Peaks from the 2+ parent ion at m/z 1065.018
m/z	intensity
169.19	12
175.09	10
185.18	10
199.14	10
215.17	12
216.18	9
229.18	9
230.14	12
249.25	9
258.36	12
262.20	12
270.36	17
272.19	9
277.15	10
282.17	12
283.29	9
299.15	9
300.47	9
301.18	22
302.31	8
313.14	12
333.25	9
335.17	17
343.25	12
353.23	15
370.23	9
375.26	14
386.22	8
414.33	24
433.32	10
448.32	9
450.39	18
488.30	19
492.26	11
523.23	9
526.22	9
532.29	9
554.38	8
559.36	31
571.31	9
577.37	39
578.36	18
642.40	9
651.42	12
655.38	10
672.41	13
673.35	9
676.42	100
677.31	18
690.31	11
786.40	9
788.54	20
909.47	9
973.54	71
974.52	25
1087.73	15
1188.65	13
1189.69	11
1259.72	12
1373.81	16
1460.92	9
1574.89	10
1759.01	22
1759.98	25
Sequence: APTTPSNSNATNPSIPEQFR
Chance of being right: 0.99
Alternative assignments: -
Elemental formula: C90H141N27O33; Backbone bonds with an ion: 12 of 19; Order taken from the database: A1-P2, P5-S6, P13-I15, P16-F19
Identified fragments:
mz,ion
169.19,b2
175.09,y1
270.36,b3
343.25,a4
353.23,b4-H2O
433.32,y3-NH3
450.39,y3 or b5-H2O
651.42,b7-H2O
676.42,y5
677.31,y5+i
973.54,y8
974.52,y8+i
1087.73,y9
1188.65,y10
1189.69,y10+i
1259.72,y11
1373.81,y12
1460.92,y13
1574.89,y14
1759.01,y16
1759.98,y16+i

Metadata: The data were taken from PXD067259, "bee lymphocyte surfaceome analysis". Biological source: Apis mellifera. The sample: material: hemocytes; extract: cell-surface tryptic shaving peptides. Digestion: trypsin. Fragmentation: HCD; instrument: Orbitrap Exploris 240. The fragment scans are low resolution (about ±0.5 m/z).